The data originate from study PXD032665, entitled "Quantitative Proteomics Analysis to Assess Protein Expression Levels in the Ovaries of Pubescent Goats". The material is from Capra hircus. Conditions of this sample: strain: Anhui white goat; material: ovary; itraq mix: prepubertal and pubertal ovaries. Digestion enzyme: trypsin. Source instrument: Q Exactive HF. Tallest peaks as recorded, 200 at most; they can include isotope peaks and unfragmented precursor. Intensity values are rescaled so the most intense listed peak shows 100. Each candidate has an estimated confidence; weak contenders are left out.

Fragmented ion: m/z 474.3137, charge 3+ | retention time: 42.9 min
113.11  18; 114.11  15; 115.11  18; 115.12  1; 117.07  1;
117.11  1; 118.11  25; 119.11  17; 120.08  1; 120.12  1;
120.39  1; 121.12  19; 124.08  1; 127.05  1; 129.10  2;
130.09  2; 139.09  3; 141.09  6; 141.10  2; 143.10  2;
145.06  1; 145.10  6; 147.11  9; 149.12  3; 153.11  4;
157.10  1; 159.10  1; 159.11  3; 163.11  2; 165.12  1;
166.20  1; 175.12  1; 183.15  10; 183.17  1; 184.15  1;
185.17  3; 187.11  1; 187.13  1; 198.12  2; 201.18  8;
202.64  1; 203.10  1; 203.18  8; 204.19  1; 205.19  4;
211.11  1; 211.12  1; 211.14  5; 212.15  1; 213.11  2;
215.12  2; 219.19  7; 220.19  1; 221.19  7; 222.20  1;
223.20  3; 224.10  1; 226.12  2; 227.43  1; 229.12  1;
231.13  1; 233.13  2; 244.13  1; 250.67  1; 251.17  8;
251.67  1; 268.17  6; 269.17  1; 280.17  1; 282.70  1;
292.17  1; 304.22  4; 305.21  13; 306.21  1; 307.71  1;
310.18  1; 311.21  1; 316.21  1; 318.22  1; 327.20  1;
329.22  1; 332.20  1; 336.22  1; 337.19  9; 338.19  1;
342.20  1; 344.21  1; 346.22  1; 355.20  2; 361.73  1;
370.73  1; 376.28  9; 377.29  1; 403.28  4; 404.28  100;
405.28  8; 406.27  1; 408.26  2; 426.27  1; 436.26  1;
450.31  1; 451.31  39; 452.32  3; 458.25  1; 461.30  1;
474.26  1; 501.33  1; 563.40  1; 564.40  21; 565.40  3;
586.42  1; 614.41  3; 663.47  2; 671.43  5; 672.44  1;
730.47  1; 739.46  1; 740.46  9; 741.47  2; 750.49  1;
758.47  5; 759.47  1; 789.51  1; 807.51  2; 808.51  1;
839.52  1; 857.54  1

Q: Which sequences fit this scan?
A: (itraq8)-VPLGSVIK(itraq8)
Certainty: very strong

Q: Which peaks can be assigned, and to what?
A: 113.11 [reporter], 114.11 [reporter], 115.11 [reporter], 115.12 [reporter], 117.07 [internal GS-28], 117.11 [reporter], 118.11 [reporter], 119.11 [reporter], 120.12 [reporter], 121.12 [reporter], 127.05 [internal GS-18], 145.06 [internal GS], 159.11 [internal SV-28], 183.15 [internal PL-28], 184.15 [internal PL-28+i], 187.11 [internal SV], 211.14 [internal PL], 212.15 [internal PL+i], 244.13 [internal GSV], 282.70 [y2(2+)], 305.21 [cleaved tag], 376.28 [a1], 377.29 [a1+i], 404.28 [b1], 405.28 [b1+i], 451.31 [y1], 452.32 [y1+i], 501.33 [b2], 564.40 [y2], 565.40 [y2+i], 586.42 [a3], 614.41 [b3], 663.47 [y3], 671.43 [b4], 672.44 [b4+i], 730.47 [a5], 740.46 [b5-18], 741.47 [b5-18+i], 750.49 [y4], 758.47 [b5], 759.47 [b5+i], 789.51 [y5-18], 807.51 [y5], 808.51 [y5+i], 839.52 [b6-18], 857.54 [b6]